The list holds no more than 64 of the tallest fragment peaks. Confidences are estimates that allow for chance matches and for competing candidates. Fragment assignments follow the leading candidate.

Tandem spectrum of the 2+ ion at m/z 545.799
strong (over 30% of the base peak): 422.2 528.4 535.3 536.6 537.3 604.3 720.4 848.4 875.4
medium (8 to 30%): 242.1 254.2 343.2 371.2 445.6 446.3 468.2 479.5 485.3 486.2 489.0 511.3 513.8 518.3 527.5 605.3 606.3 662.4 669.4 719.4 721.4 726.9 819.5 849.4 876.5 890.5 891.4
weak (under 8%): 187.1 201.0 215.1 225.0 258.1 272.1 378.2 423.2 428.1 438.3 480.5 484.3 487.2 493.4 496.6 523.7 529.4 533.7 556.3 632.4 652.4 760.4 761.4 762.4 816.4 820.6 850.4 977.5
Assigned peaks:
prec-18^2	536.6
y6	720.4
y4	535.3
y3	422.2
y8	890.5
b4	371.2
y5	606.3
y7	819.5
a4	343.2
y6 iso1	721.4
b3-18	254.2
b5-17	468.2
y8 iso1	891.4
b7	669.4
b5	485.3
y4-17	518.3
y2-17	258.1
b8	816.4
b2	201.0
b7-17	652.4
y9	977.5
y7 iso1	820.6
y3 iso1	423.2
b6	556.3
b3	272.1
Best match: LSAVNAIM[Oxidation]QK
Est. probability: 99%
Competing matches: nothing close
Formula: C46H83N13O15S | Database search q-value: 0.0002 | Neutral mass: 1089.583 Da

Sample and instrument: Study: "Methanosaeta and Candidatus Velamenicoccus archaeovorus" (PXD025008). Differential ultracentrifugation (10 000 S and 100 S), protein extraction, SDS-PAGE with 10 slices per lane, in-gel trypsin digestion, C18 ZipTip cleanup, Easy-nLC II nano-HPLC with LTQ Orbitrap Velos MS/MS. Sample conditions: run type: fraction series; organism: Methanosaeta and Candidatus Velamenicoccus archaeovorus (enrichment culture); material: cells; medium: methanogenic medium with limonene as carbon source; extract: 10 000 S pellet (10kS cells); fraction: gel slice 01. The enzyme used for digestion was trypsin. Acquisition details: instrument LTQ Orbitrap Velos, fragmentation CID. MS2 resolution: low (0.5 m/z tolerance).